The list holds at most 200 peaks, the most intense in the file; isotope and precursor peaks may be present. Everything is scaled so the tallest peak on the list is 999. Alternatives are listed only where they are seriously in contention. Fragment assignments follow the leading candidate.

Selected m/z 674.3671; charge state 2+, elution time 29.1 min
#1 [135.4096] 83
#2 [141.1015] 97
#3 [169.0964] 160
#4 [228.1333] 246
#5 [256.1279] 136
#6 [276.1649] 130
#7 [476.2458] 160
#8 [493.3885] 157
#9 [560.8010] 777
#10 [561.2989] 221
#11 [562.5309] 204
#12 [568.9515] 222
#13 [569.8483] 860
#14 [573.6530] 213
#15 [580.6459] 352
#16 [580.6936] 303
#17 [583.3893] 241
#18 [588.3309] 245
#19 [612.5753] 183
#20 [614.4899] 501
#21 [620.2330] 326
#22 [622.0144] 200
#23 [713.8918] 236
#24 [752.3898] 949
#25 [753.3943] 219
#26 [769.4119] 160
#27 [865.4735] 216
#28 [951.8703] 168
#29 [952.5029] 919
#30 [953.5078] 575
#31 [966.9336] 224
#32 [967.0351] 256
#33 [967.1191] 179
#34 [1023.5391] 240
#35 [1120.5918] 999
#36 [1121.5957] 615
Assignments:
- y2 +TR, 276.1649
- y4 +AE, 476.2458
- y6 +YL, 752.3898
- y7 +L, 865.4735
- y8 +S, 952.5029
- y9 +A, 1023.5391
- y10 +P, 1120.5918
- y10^2, 560.8010
- b2 +LN, 228.1333
- internal-PA-CO, 141.1015
- internal-PA, 169.0964
- internal-PAS, 256.1279
- y10^2 isotope, 561.2989
- y6 isotope, 753.3943
- y8 isotope, 953.5078
- y10 isotope, 1121.5957
Candidate sequences:
#1 LNPASLYLAETR, 0.99
Chemical formula: C60H98N16O19 | Bonds covered: 7 of 11 | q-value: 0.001 | Protein match: Uncharacterized protein (SS50377_18671, V6LBN3) | Position in protein: 104-115 | Taxon: Spironucleus salmonicida | Measured neutral mass: 1346.720 Da | Residues whose order the peaks leave open: L1-N2, Y7-L8, A9-E10, T11-R12

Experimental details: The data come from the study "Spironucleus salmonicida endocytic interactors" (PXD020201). Species of origin: Spironucleus salmonicida. Sample details: extract: native anti-HA co-immunoprecipitation eluate. Proteins were cut into peptides with trypsin. The data come from Orbitrap Fusion Lumos.